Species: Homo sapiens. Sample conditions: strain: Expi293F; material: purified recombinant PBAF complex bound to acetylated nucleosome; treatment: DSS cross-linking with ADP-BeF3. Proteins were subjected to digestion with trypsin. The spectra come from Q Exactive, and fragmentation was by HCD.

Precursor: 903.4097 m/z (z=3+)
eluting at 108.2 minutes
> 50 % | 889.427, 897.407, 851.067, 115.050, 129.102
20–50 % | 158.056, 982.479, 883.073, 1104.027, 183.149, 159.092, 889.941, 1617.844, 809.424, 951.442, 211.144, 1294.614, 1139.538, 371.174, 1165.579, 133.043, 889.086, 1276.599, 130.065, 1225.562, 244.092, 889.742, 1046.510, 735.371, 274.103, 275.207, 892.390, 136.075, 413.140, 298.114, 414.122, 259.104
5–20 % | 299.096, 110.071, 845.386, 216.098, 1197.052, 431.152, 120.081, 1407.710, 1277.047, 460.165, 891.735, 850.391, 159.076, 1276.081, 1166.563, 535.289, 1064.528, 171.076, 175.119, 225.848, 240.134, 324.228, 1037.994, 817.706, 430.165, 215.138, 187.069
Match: [Carbamyl]-NTGDADQWC[Carbamidomethyl]PLLETLTDAEMEKK
Confidence in the match: 75%
Measured neutral mass: 2707.207 Da
Annotation:
- 129.102: y1-H2O
- 133.043: C(cam) immonium
- 158.056: b1
- 159.076: internal TG
- 159.092: W immonium
- 183.149: internal PL-CO
- 187.069: internal DA
- 211.144: internal PL
- 215.138: internal TL
- 216.098: internal DQ-CO
- 244.092: internal DQ
- 259.104: b2
- 274.103: internal TGD
- 275.207: y2
- 298.114: b3-H2O
- 299.096: b3-NH3
- 324.228: internal PLL
- 371.174: internal C[Carbamidomethyl]PL
- 413.140: b4-H2O
- 414.122: b4-NH3
- 431.152: b4
- 535.289: y4
- 735.371: y6
- 809.424: y14++
- 850.391: y7
- 889.427: y15++
- 897.407: parent-H2O+++
- 951.442: y8
- 982.479: y16++
- 1037.994: y17-NH3++
- 1046.510: y17++
- 1064.528: y9
- 1104.027: y18++
- 1139.538: y19++
- 1165.579: y10
- 1197.052: y20++
- 1225.562: y21++
- 1276.081: y22++
- 1276.599: y11-H2O
- 1294.614: y11
- 1407.710: y12
- 1617.844: y14